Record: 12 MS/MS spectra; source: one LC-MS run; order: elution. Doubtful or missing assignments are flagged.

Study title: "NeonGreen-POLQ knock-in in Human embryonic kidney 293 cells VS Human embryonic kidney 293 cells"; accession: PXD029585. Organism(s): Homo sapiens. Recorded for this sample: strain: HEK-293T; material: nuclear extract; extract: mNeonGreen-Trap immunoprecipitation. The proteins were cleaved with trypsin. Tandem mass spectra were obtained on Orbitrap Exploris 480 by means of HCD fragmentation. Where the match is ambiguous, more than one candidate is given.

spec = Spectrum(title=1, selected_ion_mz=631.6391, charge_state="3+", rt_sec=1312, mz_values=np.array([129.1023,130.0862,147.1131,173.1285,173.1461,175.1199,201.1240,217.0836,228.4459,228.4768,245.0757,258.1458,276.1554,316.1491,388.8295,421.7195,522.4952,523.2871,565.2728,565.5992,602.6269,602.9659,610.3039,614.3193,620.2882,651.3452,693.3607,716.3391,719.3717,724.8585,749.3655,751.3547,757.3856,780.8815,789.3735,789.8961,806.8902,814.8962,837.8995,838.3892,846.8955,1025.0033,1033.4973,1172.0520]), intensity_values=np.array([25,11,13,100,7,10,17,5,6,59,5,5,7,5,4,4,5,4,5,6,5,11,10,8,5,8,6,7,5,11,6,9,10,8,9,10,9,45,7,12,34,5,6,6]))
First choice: SLDEM[Oxidation]EKQQREQVEK
Confidence: 90%
Other candidates: none
PTMs: oxidation on M5
Elemental formula: C76H129N23O31S
Bonds covered: 7 of 14
Peak annotations: 129.1023 = y1-H2O, 130.0862 = y1-NH3, 147.1131 = y1, 173.1285 = a2, 201.1240 = b2, 217.0836 = DE-CO internal, 245.0757 = DE internal, 258.1458 = y2-H2O, 276.1554 = y2, 316.1491 = b3, 602.6269 = y14+++, 610.3039 = parent-CH4SO+++, 614.3193 = y5-H2O, 651.3452 = y10++, 716.3391 = y11-NH3++, 724.8585 = y11++, 757.3856 = y12-CH4SO++, 780.8815 = y12-NH3++, 789.3735 = y12++, 814.8962 = y13-CH4SO++, 837.8995 = y13-H2O++, 838.3892 = y13-NH3++, 846.8955 = y13++

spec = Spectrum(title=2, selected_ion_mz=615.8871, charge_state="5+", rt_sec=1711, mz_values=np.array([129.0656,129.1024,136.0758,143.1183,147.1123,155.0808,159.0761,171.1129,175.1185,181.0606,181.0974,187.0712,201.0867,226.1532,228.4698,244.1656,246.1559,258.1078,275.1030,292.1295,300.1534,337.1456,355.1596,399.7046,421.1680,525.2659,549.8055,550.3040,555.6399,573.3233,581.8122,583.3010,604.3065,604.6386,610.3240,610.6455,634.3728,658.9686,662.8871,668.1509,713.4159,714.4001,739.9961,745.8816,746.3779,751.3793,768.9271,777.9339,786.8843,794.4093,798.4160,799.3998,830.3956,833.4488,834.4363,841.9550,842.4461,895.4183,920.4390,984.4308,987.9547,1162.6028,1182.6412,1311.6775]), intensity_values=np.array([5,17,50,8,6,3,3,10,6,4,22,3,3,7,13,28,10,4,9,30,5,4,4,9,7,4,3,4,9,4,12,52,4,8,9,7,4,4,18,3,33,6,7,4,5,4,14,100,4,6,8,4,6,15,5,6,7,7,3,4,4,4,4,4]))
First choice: VAEPGAEATSSTGEESGSEHPPAVPM[Oxidation]HNKR
Confidence: 90%
Other candidates: none
PTMs: oxidation on M26
Elemental formula: C126H199N39O49S
Bonds covered: 9 of 29
Peak annotations: 143.1183 = a2, 171.1129 = b2, 175.1185 = y1, 300.1534 = b3, 399.7046 = y6++, 525.2659 = b6, 581.8122 = y10++, 658.9686 = y18+++, 786.8843 = y14++, 798.4160 = y6, 830.3956 = y15++, 895.4183 = b10-H2O, 987.9547 = y18++, 1162.6028 = y10

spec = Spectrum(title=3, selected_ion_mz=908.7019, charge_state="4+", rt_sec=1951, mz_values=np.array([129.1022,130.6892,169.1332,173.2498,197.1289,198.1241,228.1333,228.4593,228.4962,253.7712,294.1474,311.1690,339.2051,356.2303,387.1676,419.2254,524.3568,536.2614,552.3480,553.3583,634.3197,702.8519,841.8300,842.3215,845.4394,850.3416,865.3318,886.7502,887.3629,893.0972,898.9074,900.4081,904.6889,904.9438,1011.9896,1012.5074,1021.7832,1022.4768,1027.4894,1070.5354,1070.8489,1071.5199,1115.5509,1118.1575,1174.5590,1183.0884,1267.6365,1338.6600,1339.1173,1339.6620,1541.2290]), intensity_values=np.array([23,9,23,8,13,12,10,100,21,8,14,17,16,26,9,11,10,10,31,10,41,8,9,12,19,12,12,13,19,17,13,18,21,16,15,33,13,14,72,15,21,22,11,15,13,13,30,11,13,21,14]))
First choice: KLNPVPGSYPTQSCHPHLSPSHPVSQTQHASGQK
Confidence: 60%
Other candidates: something else (40%)
Peak annotations: 129.1022 = y1-H2O, 311.1690 = NPV internal, 339.2051 = b3-NH3, 356.2303 = b3, 419.2254 = y4, 524.3568 = a5, 536.2614 = y10++, 552.3480 = b5, 634.3197 = y12++, 702.8519 = y13++, 1011.9896 = y19++, 1027.4894 = y29+++, 1071.5199 = y10, 1174.5590 = b22-NH3++, 1183.0884 = b22++, 1267.6365 = y12, 1338.6600 = y25++

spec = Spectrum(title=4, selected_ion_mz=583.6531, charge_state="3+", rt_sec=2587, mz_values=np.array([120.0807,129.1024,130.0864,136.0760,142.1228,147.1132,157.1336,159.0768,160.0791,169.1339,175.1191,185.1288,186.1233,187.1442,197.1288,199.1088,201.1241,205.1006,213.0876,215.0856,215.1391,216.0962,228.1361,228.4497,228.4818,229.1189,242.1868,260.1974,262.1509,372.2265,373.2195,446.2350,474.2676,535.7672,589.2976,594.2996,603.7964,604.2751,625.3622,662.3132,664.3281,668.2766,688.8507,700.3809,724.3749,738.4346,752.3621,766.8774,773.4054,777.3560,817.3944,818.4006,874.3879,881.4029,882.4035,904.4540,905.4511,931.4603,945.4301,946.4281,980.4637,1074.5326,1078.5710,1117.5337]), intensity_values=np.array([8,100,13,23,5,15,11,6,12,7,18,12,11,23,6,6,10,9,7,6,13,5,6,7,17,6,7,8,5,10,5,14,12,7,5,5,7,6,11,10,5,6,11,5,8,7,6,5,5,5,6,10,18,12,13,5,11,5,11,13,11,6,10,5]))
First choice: GKELKDPDQLYTTLK
Confidence: 90%
Other candidates: none
PTMs: none
Elemental formula: C78H129N19O26
Bonds covered: 6 of 14
Peak annotations: 129.1024 = y1-H2O, 130.0864 = y1-NH3, 136.0760 = imm(Y), 147.1132 = y1, 186.1233 = b2, 242.1868 = y2-H2O, 260.1974 = y2, 625.3622 = y5, 738.4346 = y6, 773.4054 = y13-H2O++, 1078.5710 = y9

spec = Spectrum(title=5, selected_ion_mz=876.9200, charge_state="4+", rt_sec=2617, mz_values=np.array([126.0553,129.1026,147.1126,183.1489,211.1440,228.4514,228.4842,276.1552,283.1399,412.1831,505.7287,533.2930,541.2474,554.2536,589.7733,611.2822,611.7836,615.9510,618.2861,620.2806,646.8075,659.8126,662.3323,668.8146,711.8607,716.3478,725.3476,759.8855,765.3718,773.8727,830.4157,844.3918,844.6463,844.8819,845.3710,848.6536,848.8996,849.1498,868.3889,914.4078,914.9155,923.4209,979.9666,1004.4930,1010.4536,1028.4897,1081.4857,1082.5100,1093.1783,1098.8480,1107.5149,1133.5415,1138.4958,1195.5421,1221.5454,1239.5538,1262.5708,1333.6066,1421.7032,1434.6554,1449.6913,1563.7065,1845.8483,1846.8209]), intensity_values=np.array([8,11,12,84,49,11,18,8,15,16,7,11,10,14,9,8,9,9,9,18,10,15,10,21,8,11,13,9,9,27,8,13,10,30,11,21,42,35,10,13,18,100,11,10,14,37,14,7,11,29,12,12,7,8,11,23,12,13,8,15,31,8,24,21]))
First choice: LPPGEREPSQEAGTPLPGQETAEEENVEKEEK
Confidence: 90%
Other candidates: none
PTMs: none
Elemental formula: C147H234N40O59
Bonds covered: 16 of 31
Peak annotations: 129.1026 = y1-H2O, 147.1126 = y1, 183.1489 = a2, 211.1440 = b2, 276.1552 = y2, 283.1399 = PGQ internal, 412.1831 = PGQE internal, 533.2930 = y4, 615.9510 = y16+++, 662.3323 = y5, 716.3478 = b14-H2O++, 725.3476 = b14++, 765.3718 = b15-NH3++, 773.8727 = b15++, 830.4157 = b16++, 848.6536 = y31++++, 848.8996 = y31++++ isotope, 849.1498 = y31++++ 2nd isotope, 914.4078 = y16-H2O++, 914.9155 = y16-NH3++, 923.4209 = y16++, 979.9666 = y17++, 1004.4930 = y8, 1028.4897 = y18++, 1098.8480 = y30+++, 1107.5149 = y20++, 1133.5415 = y9, 1262.5708 = y10, 1333.6066 = y11, 1421.7032 = a14, 1434.6554 = y12, 1449.6913 = b14, 1563.7065 = y13, 1845.8483 = y16

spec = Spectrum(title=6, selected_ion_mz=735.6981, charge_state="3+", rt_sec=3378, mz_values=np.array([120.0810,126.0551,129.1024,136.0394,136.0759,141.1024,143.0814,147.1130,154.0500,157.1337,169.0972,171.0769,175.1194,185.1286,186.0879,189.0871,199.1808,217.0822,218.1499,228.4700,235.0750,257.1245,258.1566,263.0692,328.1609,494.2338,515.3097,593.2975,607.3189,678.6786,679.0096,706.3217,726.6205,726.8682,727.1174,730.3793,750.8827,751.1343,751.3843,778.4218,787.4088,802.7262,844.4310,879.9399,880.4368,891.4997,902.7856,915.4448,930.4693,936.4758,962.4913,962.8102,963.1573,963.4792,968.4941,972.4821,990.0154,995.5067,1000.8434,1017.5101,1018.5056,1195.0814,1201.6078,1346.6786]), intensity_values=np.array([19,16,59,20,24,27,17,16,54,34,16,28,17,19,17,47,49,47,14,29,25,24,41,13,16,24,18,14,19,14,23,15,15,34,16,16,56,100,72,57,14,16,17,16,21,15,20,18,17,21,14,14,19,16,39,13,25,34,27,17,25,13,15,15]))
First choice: SEETADLLAEKAQITEEEAK
Confidence: 90%
Other candidates: none
PTMs: none
Elemental formula: C92H153N23O39
Bonds covered: 9 of 19
Peak annotations: 129.1024 = y1-H2O, 147.1130 = y1, 189.0871 = a2, 217.0822 = b2, 218.1499 = y2, 706.3217 = y6, 730.3793 = y13++, 778.4218 = y14-NH3++, 844.4310 = y15++, 930.4693 = y17++, 1018.5056 = y9, 1346.6786 = y12

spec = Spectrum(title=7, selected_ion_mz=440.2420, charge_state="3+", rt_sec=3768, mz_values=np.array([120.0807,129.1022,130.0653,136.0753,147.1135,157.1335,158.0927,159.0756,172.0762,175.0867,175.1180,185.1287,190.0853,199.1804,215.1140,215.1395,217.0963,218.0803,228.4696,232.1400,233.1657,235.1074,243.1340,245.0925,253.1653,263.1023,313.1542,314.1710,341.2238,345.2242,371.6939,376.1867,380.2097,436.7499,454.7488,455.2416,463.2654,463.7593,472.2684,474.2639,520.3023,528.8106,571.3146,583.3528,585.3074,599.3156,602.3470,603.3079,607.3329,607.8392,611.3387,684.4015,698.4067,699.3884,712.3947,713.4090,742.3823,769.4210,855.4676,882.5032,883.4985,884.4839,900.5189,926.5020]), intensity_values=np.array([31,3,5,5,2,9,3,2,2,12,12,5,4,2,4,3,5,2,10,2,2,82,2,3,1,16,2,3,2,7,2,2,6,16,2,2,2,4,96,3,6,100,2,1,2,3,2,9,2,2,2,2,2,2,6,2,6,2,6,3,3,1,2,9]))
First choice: DFIALREELGR
Confidence: 99%
Other candidates: none
PTMs: none
Elemental formula: C58H95N17O18
Bonds covered: 10 of 10
Peak annotations: 120.0807 = imm(F), 157.1335 = IA-CO internal, 158.0927 = y1-NH3, 175.1180 = y1, 185.1287 = IA internal, 215.1140 = y2-NH3, 215.1395 = EL-CO internal, 232.1400 = y2, 235.1074 = a2, 243.1340 = EL internal, 245.0925 = b2-H2O, 263.1023 = b2, 345.2242 = y3, 371.6939 = y6-NH3++, 376.1867 = b3, 380.2097 = y6++, 436.7499 = y7++, 463.2654 = y8-H2O++, 463.7593 = y8-NH3++, 472.2684 = y8++, 474.2639 = y4, 520.3023 = y9-NH3++, 528.8106 = y9++, 602.3470 = y10++, 603.3079 = y5, 742.3823 = y6-NH3, 855.4676 = y7-NH3, 926.5020 = y8-NH3

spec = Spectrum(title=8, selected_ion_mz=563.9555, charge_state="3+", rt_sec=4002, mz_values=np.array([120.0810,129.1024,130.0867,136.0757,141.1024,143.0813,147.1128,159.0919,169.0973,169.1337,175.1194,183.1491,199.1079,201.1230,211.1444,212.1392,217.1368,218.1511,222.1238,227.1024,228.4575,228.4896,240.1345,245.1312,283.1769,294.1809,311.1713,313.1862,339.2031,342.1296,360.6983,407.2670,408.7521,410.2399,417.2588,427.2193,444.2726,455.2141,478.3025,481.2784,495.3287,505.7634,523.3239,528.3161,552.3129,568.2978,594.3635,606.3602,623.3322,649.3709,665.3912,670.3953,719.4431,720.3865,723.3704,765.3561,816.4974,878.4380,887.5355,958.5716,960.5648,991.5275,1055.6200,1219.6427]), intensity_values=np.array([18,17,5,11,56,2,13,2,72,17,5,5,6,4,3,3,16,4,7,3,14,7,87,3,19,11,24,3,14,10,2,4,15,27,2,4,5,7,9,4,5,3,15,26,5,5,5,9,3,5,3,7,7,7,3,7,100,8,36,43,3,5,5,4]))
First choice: IMPEDIIINCSKDAK
Confidence: 90%
Other candidates: none
PTMs: none
Elemental formula: C72H124N18O24S2
Bonds covered: 7 of 14
Peak annotations: 129.1024 = y1-H2O, 130.0867 = y1-NH3, 147.1128 = y1, 201.1230 = y2-NH3, 217.1368 = a2, 218.1511 = y2, 245.1312 = b2, 723.3704 = y13++, 765.3561 = y7, 878.4380 = y8, 991.5275 = y9, 1219.6427 = y11
Looks chimeric with: APAAPLQAIFK (2+), giving 169.0973 = b2, 240.1345 = b3, 294.1809 = y2, 311.1713 = b4, 407.2670 = y3, 478.3025 = y4, 606.3602 = y5, 649.3709 = b7, 719.4431 = y6, 816.4974 = y7, 887.5355 = y8, 958.5716 = y9, 1055.6200 = y10

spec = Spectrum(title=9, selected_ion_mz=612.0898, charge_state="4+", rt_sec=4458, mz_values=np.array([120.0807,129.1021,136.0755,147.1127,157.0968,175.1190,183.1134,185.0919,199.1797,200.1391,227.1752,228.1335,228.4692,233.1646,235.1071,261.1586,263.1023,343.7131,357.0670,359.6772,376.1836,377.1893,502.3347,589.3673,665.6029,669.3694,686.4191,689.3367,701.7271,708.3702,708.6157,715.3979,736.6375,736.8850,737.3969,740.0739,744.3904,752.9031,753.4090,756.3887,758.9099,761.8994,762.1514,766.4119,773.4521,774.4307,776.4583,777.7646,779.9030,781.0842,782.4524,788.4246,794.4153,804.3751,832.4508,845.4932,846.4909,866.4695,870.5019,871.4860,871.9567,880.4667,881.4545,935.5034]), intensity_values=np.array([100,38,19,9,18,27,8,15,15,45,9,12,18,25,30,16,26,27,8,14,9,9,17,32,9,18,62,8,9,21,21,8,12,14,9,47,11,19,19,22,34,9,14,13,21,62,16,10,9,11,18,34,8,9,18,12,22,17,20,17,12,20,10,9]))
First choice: NIDRLGLFSGRFQAPSPSTLLR
Confidence: 99%
Other candidates: none
PTMs: none
Elemental formula: C109H177N33O31
Bonds covered: 14 of 21
Peak annotations: 120.0807 = imm(F), 157.0968 = PS-CO internal, 175.1190 = y1, 185.0919 = PS internal, 199.1797 = LL-CO internal, 200.1391 = a2, 227.1752 = LL internal, 228.1335 = b2, 233.1646 = LF-CO internal, 235.1071 = FS internal, 261.1586 = LF internal, 343.7131 = y6++, 502.3347 = y4, 589.3673 = y5, 669.3694 = b6, 686.4191 = y6, 701.7271 = y19+++, 715.3979 = y13++, 740.0739 = y20+++, 744.3904 = b13-NH3++, 752.9031 = b13++, 753.4090 = b13++ isotope, 758.9099 = y14++, 773.4521 = y7, 777.7646 = y21+++, 779.9030 = b14-NH3++, 782.4524 = b7, 788.4246 = b14++, 832.4508 = y15++, 870.5019 = y8, 871.9567 = b16-NH3++, 880.4667 = b16++

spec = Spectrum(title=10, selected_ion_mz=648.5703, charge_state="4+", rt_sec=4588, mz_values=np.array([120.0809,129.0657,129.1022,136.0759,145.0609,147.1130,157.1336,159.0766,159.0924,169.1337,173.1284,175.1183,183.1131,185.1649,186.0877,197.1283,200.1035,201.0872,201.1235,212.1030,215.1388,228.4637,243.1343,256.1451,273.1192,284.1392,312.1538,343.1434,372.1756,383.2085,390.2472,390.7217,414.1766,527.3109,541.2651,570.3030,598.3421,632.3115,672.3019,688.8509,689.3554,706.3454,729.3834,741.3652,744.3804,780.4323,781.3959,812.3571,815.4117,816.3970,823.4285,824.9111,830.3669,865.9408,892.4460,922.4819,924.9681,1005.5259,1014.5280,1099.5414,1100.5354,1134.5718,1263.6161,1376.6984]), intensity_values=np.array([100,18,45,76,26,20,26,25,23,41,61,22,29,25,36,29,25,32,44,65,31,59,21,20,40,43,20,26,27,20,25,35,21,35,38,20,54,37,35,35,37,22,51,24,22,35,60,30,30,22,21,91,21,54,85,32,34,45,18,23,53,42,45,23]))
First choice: LSEPNMASISGQLEELYMAHSRK
Confidence: 99%
Other candidates: none
PTMs: none
Elemental formula: C110H179N31O37S2
Bonds covered: 16 of 22
Peak annotations: 129.1022 = y1-H2O, 136.0759 = imm(Y), 145.0609 = SG internal, 147.1130 = y1, 159.0766 = AS internal, 173.1284 = a2, 183.1131 = b2-H2O, 186.0877 = GQ internal, 201.1235 = b2, 212.1030 = PN internal, 215.1388 = LE-CO internal, 243.1343 = LE internal, 273.1192 = SGQ internal, 312.1538 = b3-H2O, 343.1434 = PNM internal, 372.1756 = LEE internal, 390.2472 = y3, 541.2651 = b5, 598.3421 = y5, 632.3115 = y10++, 672.3019 = b6, 688.8509 = y11++, 689.3554 = y11++ isotope, 729.3834 = y6, 781.3959 = y13++, 812.3571 = b8-H2O, 816.3970 = y14-NH3++, 824.9111 = y14++, 830.3669 = b8, 892.4460 = y7, 924.9681 = y16++, 1005.5259 = y8, 1134.5718 = y9, 1263.6161 = y10, 1376.6984 = y11

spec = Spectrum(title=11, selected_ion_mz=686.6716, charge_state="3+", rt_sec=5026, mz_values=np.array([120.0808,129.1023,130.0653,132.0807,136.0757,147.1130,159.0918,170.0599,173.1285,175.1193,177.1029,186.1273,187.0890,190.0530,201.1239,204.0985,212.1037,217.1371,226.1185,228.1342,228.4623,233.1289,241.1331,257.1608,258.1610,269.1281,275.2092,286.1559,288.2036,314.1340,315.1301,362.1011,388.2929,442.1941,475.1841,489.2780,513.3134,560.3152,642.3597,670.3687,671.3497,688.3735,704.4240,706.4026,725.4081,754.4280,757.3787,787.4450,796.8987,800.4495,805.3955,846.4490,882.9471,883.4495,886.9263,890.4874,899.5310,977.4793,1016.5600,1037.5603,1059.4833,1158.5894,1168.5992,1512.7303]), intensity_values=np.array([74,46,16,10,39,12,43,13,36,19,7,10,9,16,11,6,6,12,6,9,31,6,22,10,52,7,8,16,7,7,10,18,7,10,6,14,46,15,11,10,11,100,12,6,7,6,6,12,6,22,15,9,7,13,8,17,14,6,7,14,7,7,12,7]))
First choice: WVYPSEQMFWNAMLKK
Confidence: 99%
Other candidates: none
PTMs: none
Elemental formula: C98H140N22O23S2
Bonds covered: 10 of 15
Peak annotations: 120.0808 = imm(F), 129.1023 = y1-H2O, 136.0757 = imm(Y), 147.1130 = y1, 159.0918 = imm(W), 258.1610 = a2, 275.2092 = y2, 286.1559 = b2, 314.1340 = PSE internal, 388.2929 = y3, 442.1941 = PSEQ internal, 704.4240 = y6, 805.3955 = y13++, 886.9263 = y14++, 890.4874 = y7, 1037.5603 = y8, 1168.5992 = y9, 1512.7303 = y12

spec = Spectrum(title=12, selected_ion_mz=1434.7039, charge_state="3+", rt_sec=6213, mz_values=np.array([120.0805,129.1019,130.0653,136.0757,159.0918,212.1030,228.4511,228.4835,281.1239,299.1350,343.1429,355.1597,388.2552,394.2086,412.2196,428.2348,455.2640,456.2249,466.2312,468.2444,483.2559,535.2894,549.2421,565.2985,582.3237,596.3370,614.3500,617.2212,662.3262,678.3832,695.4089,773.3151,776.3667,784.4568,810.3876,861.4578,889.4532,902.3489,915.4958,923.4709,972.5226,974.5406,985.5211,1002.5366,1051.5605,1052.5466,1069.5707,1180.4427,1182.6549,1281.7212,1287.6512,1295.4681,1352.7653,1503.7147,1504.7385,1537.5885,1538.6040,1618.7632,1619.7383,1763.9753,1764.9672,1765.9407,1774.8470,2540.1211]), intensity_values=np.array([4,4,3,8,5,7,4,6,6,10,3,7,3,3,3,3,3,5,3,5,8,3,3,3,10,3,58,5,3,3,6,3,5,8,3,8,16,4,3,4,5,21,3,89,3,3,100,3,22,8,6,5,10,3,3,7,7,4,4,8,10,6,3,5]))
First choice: DRYNLNLLPGMSEDGVEYDDLEPNSLAVIPGMGIPEQLK
Confidence: 99%
Other candidates: none
PTMs: none
Elemental formula: C188H297N47O64S2
Bonds covered: 19 of 38
Peak annotations: 129.1019 = y1-H2O, 136.0757 = imm(Y), 212.1030 = PN internal, 281.1239 = PNS-H2O internal, 299.1350 = PNS internal, 343.1429 = PGMG internal, 355.1597 = PEQ internal, 388.2552 = y3, 412.2196 = PNSL internal, 455.2640 = NLNL internal, 456.2249 = PGMGI internal, 468.2444 = IPEQ internal, 483.2559 = PNSLA internal, 535.2894 = y10++, 549.2421 = b4, 582.3237 = PNSLAV internal, 596.3370 = y5-H2O, 614.3500 = y5, 617.2212 = PGMSED internal, 662.3262 = b5, 776.3667 = b6, 784.4568 = y7, 861.4578 = a7, 889.4532 = b7, 915.4958 = y8, 972.5226 = y9, 974.5406 = a8, 1002.5366 = b8, 1051.5605 = y10-H2O, 1052.5466 = y10-NH3, 1069.5707 = y10, 1182.6549 = y11, 1281.7212 = y12, 1287.6512 = b11, 1352.7653 = y13, 1503.7147 = b13, 1618.7632 = b14, 1763.9753 = y17, 1764.9672 = y17 isotope, 1774.8470 = b16